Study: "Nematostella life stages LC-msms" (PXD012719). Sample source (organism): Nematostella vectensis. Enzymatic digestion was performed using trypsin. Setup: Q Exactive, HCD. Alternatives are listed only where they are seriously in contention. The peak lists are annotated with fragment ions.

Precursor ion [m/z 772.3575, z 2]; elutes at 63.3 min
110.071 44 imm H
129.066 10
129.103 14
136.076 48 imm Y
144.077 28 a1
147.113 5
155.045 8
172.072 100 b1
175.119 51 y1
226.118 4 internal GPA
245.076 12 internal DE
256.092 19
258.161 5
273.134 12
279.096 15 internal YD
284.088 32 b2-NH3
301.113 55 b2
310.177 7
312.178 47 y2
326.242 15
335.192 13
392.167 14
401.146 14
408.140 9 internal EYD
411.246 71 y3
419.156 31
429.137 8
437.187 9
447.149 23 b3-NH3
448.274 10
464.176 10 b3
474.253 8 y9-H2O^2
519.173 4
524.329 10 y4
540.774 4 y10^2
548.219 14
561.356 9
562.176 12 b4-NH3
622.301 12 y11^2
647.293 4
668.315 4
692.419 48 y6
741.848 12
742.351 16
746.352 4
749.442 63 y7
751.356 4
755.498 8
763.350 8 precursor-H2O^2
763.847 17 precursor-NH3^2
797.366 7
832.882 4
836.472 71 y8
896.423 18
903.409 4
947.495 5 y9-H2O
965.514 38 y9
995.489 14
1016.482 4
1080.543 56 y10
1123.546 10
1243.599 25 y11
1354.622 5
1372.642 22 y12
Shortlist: {"[+43.0058]-QEYDESGPAIVHR": "65%", "something unlisted": "35%"}
Precursor neutral mass: 1542.700 Da